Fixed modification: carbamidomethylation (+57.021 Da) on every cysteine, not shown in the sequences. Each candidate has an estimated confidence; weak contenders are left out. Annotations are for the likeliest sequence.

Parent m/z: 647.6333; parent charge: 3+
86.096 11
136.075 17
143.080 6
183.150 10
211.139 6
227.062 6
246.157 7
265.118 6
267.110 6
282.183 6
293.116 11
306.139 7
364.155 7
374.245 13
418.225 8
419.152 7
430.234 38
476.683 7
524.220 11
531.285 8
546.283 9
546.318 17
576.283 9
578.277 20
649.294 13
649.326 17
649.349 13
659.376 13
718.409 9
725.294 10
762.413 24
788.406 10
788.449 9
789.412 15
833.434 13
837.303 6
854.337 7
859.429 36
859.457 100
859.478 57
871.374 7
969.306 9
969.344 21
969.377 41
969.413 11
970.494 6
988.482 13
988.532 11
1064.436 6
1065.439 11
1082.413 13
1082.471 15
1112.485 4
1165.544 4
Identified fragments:
ion	m/z
imm L/I	86.096
b2+	267.110
int. PIA	282.183
b7-NH3++	419.152
y8++	430.234
b4+	524.220
y5+	578.277
y6+	649.326
b6+	725.294
y7+	762.413
b7-NH3+	837.303
b7+	854.337
y8+	859.457
b8+	969.344
b9-H2O+	1064.436
b9-NH3+	1065.439
Ranking:
* HEEQSNEDIPIAEQSSK (99%)
Chemical formula: C79H125N23O34
Calculated mass: 1939.8759 Da
Precursor error: +1.1 ppm
From protein: TP53-binding protein 1 (TP53BP1, Q12888)
Residues: 218-234
Order not shown by the fragments: H1-E2, E3-Q4, S5-N6, E13-K17

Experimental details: The sample material stems from Homo sapiens. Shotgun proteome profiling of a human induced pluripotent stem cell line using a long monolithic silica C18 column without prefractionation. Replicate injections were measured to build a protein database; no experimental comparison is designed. Recorded for this sample: material: induced pluripotent stem cells; strain: 32R1-P32. Protease: trypsin. Instrument used: TripleTOF 5600.